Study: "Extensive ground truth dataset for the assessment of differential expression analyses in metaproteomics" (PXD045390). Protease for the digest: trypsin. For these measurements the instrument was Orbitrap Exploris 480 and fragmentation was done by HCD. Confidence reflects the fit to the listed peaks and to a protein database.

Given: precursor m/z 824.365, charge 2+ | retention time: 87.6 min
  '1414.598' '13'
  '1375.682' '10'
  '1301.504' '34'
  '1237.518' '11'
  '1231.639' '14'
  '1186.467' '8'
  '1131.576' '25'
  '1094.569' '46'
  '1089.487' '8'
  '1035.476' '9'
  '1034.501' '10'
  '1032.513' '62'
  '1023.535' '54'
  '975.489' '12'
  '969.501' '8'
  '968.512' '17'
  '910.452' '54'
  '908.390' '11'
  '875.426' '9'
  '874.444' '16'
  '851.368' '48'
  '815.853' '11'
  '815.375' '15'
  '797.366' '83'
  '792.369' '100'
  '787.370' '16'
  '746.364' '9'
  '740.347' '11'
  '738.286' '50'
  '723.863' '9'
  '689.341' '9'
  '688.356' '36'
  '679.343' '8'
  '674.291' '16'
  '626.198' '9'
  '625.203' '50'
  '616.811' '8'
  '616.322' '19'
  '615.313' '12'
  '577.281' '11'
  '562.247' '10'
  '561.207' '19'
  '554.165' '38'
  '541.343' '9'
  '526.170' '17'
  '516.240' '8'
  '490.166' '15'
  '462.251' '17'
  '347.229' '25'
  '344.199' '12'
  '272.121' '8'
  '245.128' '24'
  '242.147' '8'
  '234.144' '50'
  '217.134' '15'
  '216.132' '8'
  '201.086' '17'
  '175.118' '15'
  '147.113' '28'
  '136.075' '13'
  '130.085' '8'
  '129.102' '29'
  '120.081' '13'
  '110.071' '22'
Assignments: 110.071 = H immonium; 129.102 = y1-H2O; 130.085 = y1-NH3; 136.075 = Y immonium; 147.113 = y1; 216.132 = y2-H2O; 234.144 = y2; 347.229 = y3; 462.251 = y4; 490.166 = b5-CH4SO; 526.170 = a5; 554.165 = b5; 561.207 = b6-CH4SO; 577.281 = y5; 616.322 = y11 2+; 625.203 = b6; 674.291 = b7-CH4SO; 738.286 = b7; 740.347 = y6; 787.370 = b8-CH4SO; 792.369 = prec-CH4SO 2+; 797.366 = y7; 815.853 = prec-NH3 2+; 851.368 = b8; 908.390 = b9; 910.452 = y8; 1023.535 = y9; 1094.569 = y10; 1186.467 = b11; 1231.639 = y11; 1301.504 = b12; 1414.598 = b13
Peptide: DN(-17.03)GM(+15.99)HALIGYDDLSK
Match probability: 0.70
Could also be: other, probability 0.30
Observed mass: 1646.715 Da